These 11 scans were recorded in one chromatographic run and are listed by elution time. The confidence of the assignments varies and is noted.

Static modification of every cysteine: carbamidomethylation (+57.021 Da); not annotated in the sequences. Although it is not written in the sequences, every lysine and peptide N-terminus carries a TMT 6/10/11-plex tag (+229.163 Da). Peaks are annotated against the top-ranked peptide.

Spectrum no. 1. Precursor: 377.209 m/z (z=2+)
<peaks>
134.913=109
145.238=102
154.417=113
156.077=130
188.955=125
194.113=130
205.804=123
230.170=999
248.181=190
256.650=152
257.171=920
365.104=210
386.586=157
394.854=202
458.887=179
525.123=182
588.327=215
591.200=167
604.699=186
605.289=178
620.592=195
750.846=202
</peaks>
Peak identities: nothing assigned
What it could be: no confident match

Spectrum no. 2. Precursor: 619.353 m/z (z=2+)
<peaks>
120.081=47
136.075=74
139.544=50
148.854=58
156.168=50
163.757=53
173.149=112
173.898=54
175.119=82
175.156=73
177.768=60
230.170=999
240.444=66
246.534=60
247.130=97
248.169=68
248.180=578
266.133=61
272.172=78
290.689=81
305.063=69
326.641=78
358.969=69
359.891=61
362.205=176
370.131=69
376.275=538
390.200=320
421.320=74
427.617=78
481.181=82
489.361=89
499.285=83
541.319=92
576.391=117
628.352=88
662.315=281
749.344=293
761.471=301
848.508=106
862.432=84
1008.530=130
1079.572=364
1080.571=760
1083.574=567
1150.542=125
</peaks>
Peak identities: y1 at 376.275 | y2 at 489.361 | y3 at 576.391 | y5 at 761.471 | y6 at 848.508 | b1 at 390.200 | b4 at 662.315 | b5 at 749.344 | b6 at 862.432 | a1 at 362.205 | intact tag at 230.170
What it could be:
  CSGQSLK (moderate, 70%)

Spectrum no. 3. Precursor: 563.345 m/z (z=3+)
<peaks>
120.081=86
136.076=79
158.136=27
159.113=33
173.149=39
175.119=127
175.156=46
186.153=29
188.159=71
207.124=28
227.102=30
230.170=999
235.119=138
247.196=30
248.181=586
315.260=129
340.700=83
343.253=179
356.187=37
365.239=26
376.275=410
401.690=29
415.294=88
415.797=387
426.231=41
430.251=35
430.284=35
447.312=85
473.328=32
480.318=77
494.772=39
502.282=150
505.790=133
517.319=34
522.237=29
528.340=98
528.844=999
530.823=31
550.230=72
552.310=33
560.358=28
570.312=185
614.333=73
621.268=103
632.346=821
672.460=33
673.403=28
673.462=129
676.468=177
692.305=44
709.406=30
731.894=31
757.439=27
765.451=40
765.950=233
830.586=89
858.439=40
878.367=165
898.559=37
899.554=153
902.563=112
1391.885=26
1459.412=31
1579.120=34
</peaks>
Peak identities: y1 at 376.275 | y3 at 830.586 | y3++ at 415.797 | y4++ at 480.318 | y5++ at 528.844 | b1 at 343.253 | b2 at 430.284 | b3 at 517.319 | b4 at 632.346 | b6 at 858.439 | b4-H2O at 614.333 | a1 at 315.260 | intact tag at 230.170
What it could be:
  LSSDPEPKK (high, 95%)
Residues whose order the peaks leave open: P7-K8

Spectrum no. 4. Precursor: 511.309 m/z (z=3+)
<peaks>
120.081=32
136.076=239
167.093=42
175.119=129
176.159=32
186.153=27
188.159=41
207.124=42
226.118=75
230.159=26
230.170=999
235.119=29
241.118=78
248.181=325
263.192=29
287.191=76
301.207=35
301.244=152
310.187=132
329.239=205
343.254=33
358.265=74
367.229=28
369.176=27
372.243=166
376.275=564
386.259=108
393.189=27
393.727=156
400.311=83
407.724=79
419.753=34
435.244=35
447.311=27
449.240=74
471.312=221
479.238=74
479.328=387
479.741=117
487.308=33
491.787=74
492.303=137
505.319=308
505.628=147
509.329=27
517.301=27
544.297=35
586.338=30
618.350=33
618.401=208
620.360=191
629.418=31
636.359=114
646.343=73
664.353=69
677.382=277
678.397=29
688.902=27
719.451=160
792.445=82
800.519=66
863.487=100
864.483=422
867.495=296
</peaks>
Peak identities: nothing assigned
What it could be: unassigned

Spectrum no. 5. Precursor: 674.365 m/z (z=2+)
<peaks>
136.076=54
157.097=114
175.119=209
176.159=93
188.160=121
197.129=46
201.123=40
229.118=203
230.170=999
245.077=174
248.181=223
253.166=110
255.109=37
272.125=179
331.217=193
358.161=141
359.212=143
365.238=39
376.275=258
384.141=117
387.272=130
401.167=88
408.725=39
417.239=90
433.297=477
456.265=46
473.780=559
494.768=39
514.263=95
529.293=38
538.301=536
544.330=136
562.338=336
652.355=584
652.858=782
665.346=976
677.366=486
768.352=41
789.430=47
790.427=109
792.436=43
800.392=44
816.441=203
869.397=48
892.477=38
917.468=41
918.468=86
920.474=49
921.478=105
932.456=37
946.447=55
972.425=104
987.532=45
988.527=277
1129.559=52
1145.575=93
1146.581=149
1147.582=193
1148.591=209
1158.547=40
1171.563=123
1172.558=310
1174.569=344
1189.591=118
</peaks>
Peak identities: nothing assigned
What it could be: no confident match

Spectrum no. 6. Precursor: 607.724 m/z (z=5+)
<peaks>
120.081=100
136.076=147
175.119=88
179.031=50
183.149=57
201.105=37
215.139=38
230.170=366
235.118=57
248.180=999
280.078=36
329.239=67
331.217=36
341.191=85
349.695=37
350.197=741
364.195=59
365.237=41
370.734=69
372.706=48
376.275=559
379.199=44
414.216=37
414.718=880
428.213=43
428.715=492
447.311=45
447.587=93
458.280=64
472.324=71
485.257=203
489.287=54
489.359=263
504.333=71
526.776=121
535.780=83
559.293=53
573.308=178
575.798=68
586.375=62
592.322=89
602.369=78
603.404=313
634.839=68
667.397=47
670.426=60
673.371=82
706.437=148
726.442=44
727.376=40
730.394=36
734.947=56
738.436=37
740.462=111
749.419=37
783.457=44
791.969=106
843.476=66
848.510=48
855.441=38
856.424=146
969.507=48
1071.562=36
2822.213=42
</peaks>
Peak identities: nothing assigned
What it could be: none found

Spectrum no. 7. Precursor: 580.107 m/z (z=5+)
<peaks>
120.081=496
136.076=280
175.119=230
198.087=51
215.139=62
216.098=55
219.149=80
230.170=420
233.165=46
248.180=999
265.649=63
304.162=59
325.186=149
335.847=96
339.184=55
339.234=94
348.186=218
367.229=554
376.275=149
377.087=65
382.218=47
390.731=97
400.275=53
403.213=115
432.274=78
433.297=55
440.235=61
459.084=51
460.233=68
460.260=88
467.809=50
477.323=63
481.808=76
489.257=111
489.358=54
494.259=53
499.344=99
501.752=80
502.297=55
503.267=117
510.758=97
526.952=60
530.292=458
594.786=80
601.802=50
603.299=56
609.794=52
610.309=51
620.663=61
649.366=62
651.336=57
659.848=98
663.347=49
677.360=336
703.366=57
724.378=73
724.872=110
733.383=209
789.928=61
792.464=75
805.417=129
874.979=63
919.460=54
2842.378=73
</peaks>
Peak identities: nothing assigned
What it could be: no confident match

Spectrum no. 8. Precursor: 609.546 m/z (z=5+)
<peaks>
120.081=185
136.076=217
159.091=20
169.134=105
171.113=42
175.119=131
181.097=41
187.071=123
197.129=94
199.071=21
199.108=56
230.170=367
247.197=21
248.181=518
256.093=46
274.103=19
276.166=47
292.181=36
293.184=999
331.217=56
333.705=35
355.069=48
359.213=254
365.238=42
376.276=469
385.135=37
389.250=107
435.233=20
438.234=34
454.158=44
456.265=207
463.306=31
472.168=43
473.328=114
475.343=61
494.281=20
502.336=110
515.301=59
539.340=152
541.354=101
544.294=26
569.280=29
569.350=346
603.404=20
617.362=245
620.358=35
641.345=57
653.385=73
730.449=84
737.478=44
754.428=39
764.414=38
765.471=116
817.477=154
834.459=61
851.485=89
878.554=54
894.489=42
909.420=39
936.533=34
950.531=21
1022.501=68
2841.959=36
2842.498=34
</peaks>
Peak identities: nothing assigned
What it could be: unidentified

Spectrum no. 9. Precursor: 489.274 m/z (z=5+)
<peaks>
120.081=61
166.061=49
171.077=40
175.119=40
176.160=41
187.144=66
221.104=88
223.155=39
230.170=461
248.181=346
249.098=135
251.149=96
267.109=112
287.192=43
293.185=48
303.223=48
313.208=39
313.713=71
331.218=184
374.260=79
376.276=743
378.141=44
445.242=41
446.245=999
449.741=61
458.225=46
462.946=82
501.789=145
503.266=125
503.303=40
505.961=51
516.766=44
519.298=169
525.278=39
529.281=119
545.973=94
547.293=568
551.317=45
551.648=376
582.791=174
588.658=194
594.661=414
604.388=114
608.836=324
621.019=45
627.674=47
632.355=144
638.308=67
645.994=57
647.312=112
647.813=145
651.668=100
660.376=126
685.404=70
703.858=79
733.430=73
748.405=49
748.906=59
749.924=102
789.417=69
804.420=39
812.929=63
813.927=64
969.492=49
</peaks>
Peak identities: nothing assigned
What it could be: unidentified

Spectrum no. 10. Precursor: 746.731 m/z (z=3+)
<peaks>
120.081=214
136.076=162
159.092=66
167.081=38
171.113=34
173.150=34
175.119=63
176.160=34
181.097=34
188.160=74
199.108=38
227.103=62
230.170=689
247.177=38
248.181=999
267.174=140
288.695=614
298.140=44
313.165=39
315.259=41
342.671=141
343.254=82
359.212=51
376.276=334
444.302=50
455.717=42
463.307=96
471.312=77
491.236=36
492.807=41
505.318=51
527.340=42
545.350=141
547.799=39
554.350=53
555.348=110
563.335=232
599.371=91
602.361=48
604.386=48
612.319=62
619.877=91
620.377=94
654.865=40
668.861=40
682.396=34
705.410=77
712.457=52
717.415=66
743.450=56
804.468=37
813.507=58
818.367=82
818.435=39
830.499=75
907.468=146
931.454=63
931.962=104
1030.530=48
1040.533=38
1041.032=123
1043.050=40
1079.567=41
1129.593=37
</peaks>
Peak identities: y1 at 376.276 | b1 at 359.212 | b5 at 818.367 | b6 at 931.454 | b7 at 1030.530 | b8 at 1129.593 | b13++ at 931.962 | immonium F at 120.081 | immonium W at 159.092 | intact tag at 230.170
What it could be:
  EENSEIVVWREFDK (low, 60%)

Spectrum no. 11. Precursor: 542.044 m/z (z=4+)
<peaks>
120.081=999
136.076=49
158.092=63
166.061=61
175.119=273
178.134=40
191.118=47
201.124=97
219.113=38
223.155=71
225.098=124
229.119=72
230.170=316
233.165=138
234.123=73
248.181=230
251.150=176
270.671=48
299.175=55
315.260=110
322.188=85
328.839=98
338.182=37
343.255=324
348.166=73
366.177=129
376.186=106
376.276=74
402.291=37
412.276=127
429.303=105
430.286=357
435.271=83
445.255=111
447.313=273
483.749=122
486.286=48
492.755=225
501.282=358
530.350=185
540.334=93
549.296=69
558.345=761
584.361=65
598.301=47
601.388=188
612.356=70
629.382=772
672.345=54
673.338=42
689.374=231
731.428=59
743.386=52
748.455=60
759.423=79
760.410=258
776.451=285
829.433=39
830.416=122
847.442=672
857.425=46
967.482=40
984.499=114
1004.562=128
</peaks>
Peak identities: y1 at 175.119 | y2 at 322.188 | y3 at 435.271 | b1 at 343.255 | b2 at 430.286 | b3 at 558.345 | b4 at 629.382 | b5 at 776.451 | b7 at 1004.562 | y1-NH3 at 158.092 | y6-CH4SO at 689.374 | y7-CH4SO at 760.410 | y8-CH4SO at 847.442 | y9-CH4SO at 984.499 | b2-H2O at 412.276 | b3-H2O at 540.334 | b4-NH3 at 612.356 | b5-NH3 at 759.423 | b14-NH3++ at 857.425 | a1 at 315.260 | a2 at 402.291 | a3 at 530.350 | a4 at 601.388 | a5 at 748.455 | int AF-CO at 191.118 | int ID-CO at 201.124 | int AF at 219.113 | int LH-CO at 223.155 | int HS at 225.098 | int ID at 229.119 | int LH at 251.150 | int LHS at 338.182 | int DLH at 366.177 | int FID at 376.186 | immonium F at 120.081 | intact tag at 230.170
What it could be:
  LSQAFIDLHSAGNM[+15.9949]LFR (moderate, 80%)

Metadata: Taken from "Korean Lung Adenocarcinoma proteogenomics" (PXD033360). The sample is from Homo sapiens. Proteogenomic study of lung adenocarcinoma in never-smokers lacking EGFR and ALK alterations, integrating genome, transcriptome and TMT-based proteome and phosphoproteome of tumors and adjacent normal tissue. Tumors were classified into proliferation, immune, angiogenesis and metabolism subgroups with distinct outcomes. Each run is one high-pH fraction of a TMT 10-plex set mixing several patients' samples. Recorded for this sample: material: lung tissue; clinical group: never-smoker lung adenocarcinoma without EGFR or ALK alteration; extract: tryptic peptides, high-pH reversed-phase fraction, global proteome; fraction: 24. Peptides were produced with trypsin as the protease. Which instrument and fragmentation? Q Exactive and HCD.